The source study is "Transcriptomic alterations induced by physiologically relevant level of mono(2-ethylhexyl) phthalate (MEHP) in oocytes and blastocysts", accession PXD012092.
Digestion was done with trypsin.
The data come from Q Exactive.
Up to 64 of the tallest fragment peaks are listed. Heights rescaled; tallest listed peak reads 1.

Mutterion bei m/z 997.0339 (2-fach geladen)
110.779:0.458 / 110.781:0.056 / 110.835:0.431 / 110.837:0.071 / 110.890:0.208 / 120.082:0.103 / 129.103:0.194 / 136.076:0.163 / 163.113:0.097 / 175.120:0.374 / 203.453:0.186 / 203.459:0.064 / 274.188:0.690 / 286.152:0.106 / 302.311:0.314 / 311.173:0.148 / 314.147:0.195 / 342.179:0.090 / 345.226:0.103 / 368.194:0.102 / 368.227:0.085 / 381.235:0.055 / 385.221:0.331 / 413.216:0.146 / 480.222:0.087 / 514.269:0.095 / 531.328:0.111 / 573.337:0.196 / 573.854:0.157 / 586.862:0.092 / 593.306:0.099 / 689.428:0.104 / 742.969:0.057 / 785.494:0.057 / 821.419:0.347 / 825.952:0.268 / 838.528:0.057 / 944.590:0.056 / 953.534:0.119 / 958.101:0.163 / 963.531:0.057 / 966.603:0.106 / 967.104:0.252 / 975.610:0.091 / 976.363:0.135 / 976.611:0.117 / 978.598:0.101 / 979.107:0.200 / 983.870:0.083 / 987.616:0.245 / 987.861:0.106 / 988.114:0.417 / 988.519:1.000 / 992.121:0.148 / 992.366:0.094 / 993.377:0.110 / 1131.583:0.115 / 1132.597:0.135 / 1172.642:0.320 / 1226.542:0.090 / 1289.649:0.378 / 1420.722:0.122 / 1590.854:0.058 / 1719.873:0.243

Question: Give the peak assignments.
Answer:
mz,ion
175.120,y1
274.188,y2
385.221,y3-H2O
480.222,b4
573.337,y5
593.306,b5
821.419,b7
825.952,y14++
988.519,precursor-NH3++
1172.642,y10
1420.722,b12
1719.873,b15

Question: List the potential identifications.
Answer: NVEHILDSLRNEGIEVR
ID confidence: 0.99
Runners-up: n/a

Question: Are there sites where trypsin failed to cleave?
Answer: The peptide has 1, after R10.

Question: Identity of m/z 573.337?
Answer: Ion: y5. m/z: 573.337. Corresponds to the last 5 residues (GIEVR), charge 1+.